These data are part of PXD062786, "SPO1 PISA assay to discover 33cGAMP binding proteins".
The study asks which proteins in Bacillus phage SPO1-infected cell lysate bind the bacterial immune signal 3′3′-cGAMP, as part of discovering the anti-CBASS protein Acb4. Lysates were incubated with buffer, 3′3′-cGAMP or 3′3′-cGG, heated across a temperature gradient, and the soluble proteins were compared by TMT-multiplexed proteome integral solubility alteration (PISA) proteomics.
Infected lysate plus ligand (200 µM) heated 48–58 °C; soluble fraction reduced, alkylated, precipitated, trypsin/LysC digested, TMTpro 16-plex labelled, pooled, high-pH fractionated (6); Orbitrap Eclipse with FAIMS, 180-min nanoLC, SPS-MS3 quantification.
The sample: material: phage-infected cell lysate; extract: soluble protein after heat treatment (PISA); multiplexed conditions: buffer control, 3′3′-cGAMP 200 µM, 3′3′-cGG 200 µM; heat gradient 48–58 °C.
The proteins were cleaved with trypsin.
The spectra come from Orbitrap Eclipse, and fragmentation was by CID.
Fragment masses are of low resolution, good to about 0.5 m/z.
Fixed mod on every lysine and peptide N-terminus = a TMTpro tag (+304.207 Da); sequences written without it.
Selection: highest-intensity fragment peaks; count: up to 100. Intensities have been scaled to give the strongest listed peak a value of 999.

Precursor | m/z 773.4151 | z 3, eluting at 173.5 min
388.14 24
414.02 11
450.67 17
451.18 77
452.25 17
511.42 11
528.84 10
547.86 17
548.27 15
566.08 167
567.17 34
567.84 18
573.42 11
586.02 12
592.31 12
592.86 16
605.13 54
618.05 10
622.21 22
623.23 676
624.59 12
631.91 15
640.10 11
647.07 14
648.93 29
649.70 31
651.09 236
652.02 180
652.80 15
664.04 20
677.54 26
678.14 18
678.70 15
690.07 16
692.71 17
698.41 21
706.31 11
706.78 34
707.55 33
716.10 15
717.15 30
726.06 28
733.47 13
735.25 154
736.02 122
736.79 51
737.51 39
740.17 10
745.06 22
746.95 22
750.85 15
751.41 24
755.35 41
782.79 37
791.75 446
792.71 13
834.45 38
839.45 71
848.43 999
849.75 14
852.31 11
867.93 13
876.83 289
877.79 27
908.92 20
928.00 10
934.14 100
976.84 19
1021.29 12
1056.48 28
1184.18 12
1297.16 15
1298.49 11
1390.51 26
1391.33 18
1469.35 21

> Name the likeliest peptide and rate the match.
EETSTGFQLGDLIGDK, 0.99

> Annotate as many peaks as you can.
  451.18 y1
  452.25 y1 iso1
  566.08 y2
  567.17 y2 iso1
  605.13 y3-H2O
  623.23 y3
  735.25 b11++
  751.41 b4
  782.79 b12-H2O++
  791.75 b12++
  834.45 b5-H2O
  839.45 b13-H2O++
  848.43 b13++
  876.83 b14++
  934.14 y15-H2O++ or b15++
  1056.48 b7